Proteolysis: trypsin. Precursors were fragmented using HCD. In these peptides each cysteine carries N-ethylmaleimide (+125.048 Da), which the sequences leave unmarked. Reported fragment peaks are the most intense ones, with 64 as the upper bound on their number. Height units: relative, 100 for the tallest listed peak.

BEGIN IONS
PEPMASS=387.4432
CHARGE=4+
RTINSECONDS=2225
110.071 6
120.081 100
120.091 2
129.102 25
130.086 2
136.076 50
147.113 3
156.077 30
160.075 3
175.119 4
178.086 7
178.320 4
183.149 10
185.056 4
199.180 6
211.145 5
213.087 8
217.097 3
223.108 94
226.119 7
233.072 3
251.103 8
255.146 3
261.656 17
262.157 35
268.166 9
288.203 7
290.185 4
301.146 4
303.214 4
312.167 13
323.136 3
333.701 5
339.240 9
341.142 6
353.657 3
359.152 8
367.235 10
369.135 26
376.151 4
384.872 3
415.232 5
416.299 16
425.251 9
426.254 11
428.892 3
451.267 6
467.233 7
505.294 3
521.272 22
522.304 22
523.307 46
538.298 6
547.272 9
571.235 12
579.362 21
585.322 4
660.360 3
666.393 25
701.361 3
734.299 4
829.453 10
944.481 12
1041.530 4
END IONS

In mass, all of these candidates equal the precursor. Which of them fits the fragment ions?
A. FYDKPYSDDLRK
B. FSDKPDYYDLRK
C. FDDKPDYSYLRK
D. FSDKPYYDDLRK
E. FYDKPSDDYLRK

Answer: C
The b and y ions that match come to 4 for A, 4 for B, 15 for C, 4 for D and 6 for E.

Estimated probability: 99%
Fragment ions: y1 (147.113); y2 (303.214); y3 (416.299); y4 (579.362); y4^2 (290.185); y5 (666.393); y5^2 (333.701); y6 (829.453); y6^2 (415.232); y7 (944.481); y8 (1041.530); y8^2 (521.272); y9^2 (585.322); y10^3 (428.892); y11^3 (467.233); y1-H2O (129.102); y1-NH3 (130.086); int PDY (376.151); F immonium (120.081); Y immonium (136.076)